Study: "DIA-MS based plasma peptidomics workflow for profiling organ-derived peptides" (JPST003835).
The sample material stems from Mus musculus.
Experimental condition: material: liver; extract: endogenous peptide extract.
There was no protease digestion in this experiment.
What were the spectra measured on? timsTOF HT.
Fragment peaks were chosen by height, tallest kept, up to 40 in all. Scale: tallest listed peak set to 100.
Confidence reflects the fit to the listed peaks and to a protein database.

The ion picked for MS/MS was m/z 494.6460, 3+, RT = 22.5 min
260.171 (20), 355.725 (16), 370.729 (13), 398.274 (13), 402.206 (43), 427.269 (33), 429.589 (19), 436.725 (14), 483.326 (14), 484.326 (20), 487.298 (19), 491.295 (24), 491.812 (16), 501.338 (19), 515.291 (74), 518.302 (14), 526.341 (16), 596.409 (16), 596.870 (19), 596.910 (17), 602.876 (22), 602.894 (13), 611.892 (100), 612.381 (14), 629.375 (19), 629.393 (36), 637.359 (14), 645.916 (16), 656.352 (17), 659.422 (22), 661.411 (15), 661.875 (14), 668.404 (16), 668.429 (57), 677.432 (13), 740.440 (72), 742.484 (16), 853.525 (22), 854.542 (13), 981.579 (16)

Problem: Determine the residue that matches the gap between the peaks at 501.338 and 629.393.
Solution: The gap equals 128.055 and corresponds to glutamine (Q), which has a residue mass of 128.059.

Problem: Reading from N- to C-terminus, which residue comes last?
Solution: The residue is glutamine (Q).

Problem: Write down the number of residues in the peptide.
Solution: Peptide length = 13 residues.

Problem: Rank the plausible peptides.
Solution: GSTRIPKIQKLLQ
Est. probability: 0.99

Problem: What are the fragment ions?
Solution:
b11 2+: 611.892
b5: 515.291
b7: 740.440
b12 2+: 668.429
b4: 402.206
y5: 629.393
b8 2+: 427.269
b9 2+: 491.295
b8: 853.525
b11-H2O 2+: 602.876
b12-H2O 2+: 659.422
y8 2+: 484.326
a5: 487.298
y4: 501.338
y6: 742.484
b9: 981.579
y5-NH3: 612.381
y4-H2O: 483.326
b7 2+: 370.729

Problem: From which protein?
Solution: Heat shock cognate 71 kDa protein (Hspa8, P63017), residues 339 to 351 (other genes whose proteins hold it: 2).

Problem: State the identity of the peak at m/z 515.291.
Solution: The ion at m/z 515.291 is b5, corresponding to the first 5 residues (GSTRI), charge 1+.

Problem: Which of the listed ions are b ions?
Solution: b4, b5, b7, b8, b9, b11 and b12.